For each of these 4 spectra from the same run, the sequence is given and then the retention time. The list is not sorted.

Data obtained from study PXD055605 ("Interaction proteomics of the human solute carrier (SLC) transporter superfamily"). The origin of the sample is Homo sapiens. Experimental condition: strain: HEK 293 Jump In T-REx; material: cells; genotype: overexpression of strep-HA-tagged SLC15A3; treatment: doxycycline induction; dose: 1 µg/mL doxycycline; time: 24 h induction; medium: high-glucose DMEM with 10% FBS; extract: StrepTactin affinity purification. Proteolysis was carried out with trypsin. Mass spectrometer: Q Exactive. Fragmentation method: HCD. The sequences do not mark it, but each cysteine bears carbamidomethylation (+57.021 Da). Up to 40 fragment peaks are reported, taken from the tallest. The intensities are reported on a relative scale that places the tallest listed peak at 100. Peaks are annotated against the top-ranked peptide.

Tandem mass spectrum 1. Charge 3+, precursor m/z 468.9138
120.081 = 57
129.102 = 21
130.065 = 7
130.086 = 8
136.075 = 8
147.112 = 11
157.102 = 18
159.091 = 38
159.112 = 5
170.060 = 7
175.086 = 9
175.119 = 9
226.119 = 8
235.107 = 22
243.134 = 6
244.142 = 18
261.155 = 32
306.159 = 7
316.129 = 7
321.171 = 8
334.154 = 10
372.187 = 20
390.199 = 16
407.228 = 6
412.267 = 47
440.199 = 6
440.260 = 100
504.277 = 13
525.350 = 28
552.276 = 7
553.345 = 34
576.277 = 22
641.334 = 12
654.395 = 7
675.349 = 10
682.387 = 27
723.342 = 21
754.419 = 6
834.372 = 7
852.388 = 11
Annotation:
y1	147.112
y2	261.155
y3	390.199
y4	576.277
y5	723.342
y6	852.388
b2	244.142
b4	440.260
b5	553.345
b6	682.387
y1-H2O	129.102
y1-NH3	130.086
y3-H2O	372.187
y6-H2O	834.372
a4	412.267
a5	525.350
a6	654.395
internal IE	243.134
internal FW-CO	306.159
internal WE	316.129
internal FW	334.154
immonium F	120.081
immonium W	159.091
Suggested sequence: RSPVIEFWENK, 99%
Retention time: 88.6 min

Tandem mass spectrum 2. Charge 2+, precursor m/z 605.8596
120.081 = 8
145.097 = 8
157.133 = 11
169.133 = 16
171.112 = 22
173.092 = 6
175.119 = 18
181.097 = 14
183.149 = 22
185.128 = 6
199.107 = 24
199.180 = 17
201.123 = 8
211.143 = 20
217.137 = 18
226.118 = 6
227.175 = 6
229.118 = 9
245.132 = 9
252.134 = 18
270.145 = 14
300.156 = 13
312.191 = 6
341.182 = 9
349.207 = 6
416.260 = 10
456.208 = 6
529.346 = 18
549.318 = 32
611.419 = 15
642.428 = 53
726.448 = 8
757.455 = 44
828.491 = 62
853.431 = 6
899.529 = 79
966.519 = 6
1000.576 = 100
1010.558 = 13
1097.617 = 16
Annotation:
y1	175.119
y3	416.260
y4	529.346
y5	642.428
y6	757.455
y7	828.491
y8	899.529
y9	1000.576
y10++	549.318
b2	211.143
b3	312.191
a2	183.149
internal TA-CO	145.097
internal PT-CO	171.112
internal TA	173.092
internal PT-H2O	181.097
internal PT	199.107
internal LL-CO	199.180
internal DL-CO	201.123
internal LL	227.175
internal DL	229.118
internal PTA-H2O	252.134
internal PTA	270.145
internal ADL	300.156
internal PTAA	341.182
internal PTAAD	456.208
Suggested sequence: LPTAADLLQIR, 99%
Retention time: 101.7 min

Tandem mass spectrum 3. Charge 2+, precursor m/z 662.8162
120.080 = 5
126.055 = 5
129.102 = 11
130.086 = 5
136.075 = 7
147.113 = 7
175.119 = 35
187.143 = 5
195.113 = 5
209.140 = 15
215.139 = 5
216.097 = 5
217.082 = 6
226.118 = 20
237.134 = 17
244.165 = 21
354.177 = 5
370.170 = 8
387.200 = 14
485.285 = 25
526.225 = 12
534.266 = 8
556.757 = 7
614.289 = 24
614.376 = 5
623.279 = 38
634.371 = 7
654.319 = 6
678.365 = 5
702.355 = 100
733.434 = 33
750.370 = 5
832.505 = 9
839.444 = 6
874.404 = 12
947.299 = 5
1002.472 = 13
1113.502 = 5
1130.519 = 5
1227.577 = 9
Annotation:
y1	175.119
y3	387.200
y4	534.266
y6	702.355
y8	874.404
y9	1002.472
y10	1130.519
y11	1227.577
y11++	614.289
b2	195.113
b6	623.279
y3-NH3	370.170
y10-NH3	1113.502
y10-H2O++	556.757
internal PQ	226.118
internal PQQ	354.177
internal PQQGD	526.225
immonium F	120.080
Suggested sequence: PPQQGDPAFPDR, 99%
Retention time: 46.0 min

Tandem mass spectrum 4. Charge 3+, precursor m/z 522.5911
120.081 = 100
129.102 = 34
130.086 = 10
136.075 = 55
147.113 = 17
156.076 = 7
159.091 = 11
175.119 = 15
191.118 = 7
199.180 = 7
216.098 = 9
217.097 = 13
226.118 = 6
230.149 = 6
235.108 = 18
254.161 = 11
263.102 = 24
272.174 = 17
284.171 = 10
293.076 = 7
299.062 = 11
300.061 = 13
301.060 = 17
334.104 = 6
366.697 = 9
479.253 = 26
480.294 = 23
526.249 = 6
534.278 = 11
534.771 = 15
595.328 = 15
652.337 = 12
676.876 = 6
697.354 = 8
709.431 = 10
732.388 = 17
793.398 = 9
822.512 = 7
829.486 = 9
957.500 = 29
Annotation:
y1	175.119
y2	272.174
y5	595.328
y6	732.388
y6++	366.697
y8	957.500
y8++	479.253
y11++	652.337
b2	263.102
y2-H2O	254.161
y9-H2O++	534.278
y9-NH3++	534.771
a2	235.108
internal QP	226.118
immonium F	120.081
Suggested sequence: FDFAQPQHSHVPR, 99%
Retention time: 51.7 min